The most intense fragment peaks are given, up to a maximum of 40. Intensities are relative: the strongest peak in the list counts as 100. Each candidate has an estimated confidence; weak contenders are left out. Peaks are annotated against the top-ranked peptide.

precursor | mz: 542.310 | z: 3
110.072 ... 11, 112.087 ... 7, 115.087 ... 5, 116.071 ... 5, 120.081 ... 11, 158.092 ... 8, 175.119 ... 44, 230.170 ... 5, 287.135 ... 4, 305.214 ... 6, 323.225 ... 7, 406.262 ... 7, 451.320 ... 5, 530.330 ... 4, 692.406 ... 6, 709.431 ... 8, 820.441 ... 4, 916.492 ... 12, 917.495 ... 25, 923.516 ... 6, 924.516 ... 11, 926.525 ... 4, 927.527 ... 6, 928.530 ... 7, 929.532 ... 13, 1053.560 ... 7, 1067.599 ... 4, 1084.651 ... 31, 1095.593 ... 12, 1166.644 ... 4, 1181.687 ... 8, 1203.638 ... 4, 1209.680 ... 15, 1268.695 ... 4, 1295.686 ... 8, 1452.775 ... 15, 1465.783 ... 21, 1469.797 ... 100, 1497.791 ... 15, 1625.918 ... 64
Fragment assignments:
y1	175.12
y4	530.33
y8	916.49
b1	406.26
b3	709.43
b7	1095.59
y1-NH3	158.09
y2-NH3	287.14
b3-NH3	692.41
a7	1067.60
imm(R-NH3)	112.09
imm(F)	120.08
whole tag	305.21
ID: [+304.2071]-TFRPSAMLIER (prob. 70%); [+304.2071]-TFRPAAM[+15.9949]LLER (prob. 20%)
Another sequence also explains some of the peaks.
Precursor neutral mass: 1623.908 Da

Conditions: Species: Python bivittatus. Experimental condition: material: heart ventricle tissue; mixed: pooled feeding timepoints (TMT multiplex). The proteins underwent trypsin digestion. The spectra were recorded on Q Exactive HF-X. Note that fragments of known charge are reported as if singly charged.